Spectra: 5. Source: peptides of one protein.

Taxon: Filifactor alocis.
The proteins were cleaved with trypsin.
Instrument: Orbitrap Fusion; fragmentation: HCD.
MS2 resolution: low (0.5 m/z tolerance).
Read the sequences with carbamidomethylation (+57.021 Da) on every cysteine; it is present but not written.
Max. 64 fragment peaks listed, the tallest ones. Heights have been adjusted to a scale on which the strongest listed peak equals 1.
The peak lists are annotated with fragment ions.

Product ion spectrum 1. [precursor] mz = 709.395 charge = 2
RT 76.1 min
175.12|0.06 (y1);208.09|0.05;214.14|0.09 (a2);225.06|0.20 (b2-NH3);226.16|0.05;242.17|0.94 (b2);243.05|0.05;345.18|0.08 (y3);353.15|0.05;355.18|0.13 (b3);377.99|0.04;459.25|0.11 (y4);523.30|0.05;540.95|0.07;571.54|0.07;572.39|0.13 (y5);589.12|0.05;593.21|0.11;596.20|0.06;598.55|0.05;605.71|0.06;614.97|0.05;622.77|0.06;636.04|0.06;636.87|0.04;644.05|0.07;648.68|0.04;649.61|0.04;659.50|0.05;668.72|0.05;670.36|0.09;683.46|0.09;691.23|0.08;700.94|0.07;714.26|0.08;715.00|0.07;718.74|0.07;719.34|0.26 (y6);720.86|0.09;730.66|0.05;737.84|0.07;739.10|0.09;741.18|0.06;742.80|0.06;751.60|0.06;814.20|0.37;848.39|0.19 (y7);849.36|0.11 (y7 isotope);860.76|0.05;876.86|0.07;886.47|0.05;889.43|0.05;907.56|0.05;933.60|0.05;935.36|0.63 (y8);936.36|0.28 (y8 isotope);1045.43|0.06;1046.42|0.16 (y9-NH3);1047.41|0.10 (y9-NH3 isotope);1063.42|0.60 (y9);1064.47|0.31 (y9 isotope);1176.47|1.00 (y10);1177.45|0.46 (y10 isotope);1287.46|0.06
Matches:
1. LQIQSEFINGLR, probability 0.99

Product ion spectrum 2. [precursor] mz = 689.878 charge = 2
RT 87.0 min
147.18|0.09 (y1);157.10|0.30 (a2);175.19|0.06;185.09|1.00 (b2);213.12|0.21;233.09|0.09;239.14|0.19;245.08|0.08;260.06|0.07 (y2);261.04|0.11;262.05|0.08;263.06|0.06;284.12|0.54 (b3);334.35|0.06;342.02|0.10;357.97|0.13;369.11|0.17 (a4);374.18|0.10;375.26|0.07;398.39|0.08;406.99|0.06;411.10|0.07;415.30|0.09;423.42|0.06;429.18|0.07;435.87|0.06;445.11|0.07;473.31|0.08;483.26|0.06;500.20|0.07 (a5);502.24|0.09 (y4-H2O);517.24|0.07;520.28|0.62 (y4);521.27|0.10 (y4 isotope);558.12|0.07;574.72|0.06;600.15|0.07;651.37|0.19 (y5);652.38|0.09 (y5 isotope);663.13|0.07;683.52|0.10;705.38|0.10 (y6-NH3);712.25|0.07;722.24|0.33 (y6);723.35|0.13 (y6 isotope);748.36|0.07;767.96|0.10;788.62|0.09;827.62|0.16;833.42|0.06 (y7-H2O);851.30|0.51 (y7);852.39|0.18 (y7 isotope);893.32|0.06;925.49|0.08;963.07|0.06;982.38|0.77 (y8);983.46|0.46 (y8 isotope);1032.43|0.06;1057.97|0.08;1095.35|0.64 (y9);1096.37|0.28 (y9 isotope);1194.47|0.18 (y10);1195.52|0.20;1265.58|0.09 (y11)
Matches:
1. IAVLMEAMPYIK, probability 0.99

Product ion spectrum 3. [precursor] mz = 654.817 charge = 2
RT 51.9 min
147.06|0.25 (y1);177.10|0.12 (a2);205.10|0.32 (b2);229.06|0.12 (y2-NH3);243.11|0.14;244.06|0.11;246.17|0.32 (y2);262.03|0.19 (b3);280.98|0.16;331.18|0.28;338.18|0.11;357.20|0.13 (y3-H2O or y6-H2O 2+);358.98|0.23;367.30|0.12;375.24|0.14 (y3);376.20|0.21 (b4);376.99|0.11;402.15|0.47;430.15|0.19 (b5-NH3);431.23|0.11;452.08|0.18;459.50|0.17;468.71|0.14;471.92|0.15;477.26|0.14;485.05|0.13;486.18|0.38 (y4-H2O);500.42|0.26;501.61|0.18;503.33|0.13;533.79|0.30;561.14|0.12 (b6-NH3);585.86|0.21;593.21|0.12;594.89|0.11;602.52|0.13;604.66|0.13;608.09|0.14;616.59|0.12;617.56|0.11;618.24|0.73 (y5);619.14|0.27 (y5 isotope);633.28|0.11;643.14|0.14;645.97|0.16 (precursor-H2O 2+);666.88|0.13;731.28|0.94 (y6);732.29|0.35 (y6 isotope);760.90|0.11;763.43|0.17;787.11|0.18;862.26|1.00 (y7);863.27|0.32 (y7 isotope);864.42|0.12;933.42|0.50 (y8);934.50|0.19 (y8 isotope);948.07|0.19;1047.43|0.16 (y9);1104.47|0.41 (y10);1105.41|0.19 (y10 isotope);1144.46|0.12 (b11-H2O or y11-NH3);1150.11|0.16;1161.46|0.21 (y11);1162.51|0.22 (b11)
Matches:
1. FGGNAMINEEVK, probability 0.99

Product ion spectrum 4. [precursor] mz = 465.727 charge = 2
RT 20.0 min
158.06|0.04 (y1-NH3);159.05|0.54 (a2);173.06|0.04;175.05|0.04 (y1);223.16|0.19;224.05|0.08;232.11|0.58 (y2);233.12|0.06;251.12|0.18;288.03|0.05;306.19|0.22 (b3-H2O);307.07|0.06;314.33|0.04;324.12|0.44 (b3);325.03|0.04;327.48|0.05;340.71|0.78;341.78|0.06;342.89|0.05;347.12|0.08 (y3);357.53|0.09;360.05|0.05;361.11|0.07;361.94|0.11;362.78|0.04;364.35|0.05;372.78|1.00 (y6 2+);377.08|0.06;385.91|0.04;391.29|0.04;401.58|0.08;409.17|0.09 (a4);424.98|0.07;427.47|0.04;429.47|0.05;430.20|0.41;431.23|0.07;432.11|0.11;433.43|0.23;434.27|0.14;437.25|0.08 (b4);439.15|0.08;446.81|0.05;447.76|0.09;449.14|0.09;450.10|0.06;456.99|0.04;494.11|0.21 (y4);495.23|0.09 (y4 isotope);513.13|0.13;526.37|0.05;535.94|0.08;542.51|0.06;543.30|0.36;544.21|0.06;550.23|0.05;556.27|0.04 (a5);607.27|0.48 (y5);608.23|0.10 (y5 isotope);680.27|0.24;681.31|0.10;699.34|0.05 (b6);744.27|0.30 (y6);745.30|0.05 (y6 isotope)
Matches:
1. SVHIM[+15.9949]DGR, probability 0.99

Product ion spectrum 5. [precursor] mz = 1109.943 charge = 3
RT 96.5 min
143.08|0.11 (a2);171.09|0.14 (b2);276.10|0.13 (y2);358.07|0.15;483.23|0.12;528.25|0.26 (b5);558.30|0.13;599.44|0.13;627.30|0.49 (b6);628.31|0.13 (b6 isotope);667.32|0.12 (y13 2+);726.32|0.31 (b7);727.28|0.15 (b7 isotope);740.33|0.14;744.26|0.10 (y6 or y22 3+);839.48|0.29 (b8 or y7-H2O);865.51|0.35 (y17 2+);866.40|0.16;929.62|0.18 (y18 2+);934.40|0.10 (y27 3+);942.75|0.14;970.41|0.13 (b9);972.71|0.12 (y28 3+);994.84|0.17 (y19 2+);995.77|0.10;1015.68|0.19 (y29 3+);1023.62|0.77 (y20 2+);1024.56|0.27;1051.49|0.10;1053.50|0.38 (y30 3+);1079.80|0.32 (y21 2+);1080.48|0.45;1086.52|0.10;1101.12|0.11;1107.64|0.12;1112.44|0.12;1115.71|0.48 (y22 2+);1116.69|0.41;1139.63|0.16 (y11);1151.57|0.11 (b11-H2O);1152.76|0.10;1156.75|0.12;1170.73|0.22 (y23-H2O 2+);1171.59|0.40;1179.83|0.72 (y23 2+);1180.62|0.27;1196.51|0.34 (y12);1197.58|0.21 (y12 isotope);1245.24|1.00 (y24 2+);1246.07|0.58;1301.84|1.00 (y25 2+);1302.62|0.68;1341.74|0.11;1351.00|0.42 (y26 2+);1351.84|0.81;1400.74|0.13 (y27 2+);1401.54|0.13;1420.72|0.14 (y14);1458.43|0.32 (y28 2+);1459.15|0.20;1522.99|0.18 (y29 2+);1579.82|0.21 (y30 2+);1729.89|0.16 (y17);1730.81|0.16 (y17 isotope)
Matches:
1. AVLEDVVLMQALGMKPVISHGGGPAINQLLEK, probability 0.99

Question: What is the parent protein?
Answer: Acetylglutamate kinase (argB, D6GTX9).

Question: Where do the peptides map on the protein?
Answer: IAVLMEAMPYIK (8-19), FGGNAMINEEVK (30-41), AVLEDVVLMQALGMKPVISHGGGPAINQLLEK (43-74), LQIQSEFINGLR (75-86), SVHIMDGR (256-263).

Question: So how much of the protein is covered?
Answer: covered=76; length=293 residues; coverage=26%